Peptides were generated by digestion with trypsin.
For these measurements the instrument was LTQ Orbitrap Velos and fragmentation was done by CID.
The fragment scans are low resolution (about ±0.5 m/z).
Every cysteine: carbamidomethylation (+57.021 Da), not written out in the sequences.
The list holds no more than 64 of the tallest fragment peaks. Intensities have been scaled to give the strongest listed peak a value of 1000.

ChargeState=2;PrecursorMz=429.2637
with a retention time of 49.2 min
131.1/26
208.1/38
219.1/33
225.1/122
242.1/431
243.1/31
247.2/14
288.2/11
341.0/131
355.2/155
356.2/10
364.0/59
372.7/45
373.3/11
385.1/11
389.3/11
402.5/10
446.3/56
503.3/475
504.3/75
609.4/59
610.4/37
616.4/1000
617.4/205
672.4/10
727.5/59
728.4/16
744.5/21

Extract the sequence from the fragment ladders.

Precursor neutral mass is 856.513 Da (m/z 429.2637, charge state 2+).

y series | from C-terminus | start H2O + H+ (19.018):
y2 288.2: +269.2 = maybe L/I + R; order not shown
y3 389.3: +101.1 = T
y4 446.3: +57.0 = G
y5 503.3: +57.0 = G
y6 616.4: +113.1 = L/I
y7 744.5: +128.1 = K/Q
From the last y ion to the whole peptide (MH+): 113.0 = L/I

In the b series, reading runs from the N-terminus and begins at a proton (1.007):
b2 242.1: +241.1 = maybe K/Q + L/I; order not shown
b3 355.2: +113.1 = L/I

Putting the steps together: L(K/Q)LGGT(269.2 Da). This is not a full sequence. Mass does not tell L from I, so L stands for either.

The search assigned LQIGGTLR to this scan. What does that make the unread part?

269.2 = LR (calculated 269.185)
The peptide's calculated mass is 856.513 Da.

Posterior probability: 0.99
Identified fragments: b2-NH3 at 225.1, b2 at 242.1, y2 at 288.2, b3 at 355.2, b3 isotope at 356.2, y7(2+) at 372.7, y3 at 389.3, y4 at 446.3, y5 at 503.3, y5 isotope at 504.3, y6 at 616.4, y6 isotope at 617.4, y7-NH3 at 727.5, y7-NH3 isotope at 728.4, y7 at 744.5